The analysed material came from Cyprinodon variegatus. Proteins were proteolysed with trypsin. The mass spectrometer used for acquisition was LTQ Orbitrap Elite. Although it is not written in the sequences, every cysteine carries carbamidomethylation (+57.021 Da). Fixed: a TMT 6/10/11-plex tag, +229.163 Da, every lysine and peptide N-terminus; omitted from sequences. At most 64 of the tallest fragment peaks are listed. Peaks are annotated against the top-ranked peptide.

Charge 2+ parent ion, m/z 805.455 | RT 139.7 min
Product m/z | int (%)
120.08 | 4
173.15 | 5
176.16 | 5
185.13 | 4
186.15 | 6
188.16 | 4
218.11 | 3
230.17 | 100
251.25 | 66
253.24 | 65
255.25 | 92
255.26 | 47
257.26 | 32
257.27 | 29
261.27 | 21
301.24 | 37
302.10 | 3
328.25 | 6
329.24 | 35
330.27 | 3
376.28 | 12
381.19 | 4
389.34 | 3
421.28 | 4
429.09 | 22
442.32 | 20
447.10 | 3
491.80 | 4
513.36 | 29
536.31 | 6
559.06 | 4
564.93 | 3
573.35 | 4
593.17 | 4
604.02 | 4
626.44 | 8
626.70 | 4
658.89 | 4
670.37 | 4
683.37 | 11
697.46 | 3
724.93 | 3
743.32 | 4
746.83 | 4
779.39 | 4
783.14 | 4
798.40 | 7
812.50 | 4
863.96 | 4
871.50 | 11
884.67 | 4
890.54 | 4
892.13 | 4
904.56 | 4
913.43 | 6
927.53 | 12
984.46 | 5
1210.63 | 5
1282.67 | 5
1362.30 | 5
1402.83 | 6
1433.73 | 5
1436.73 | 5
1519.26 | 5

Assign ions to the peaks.
376.28 y1, 536.31 y2, 683.37 y3, 798.40 y4, 913.43 y5, 984.46 y6, 329.24 b1, 442.32 b2, 513.36 b3, 626.44 b4, 812.50 b6, 927.53 b7, 301.24 a1, 302.10 int. ADD, 120.08 F immonium, 230.17 intact tag

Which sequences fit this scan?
{"VIALADDFCK": "99%"}

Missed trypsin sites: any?
None were missed.

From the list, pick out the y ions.
y1, y2, y3, y4, y5 and y6.

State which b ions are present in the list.
b1, b2, b3, b4, b6 and b7.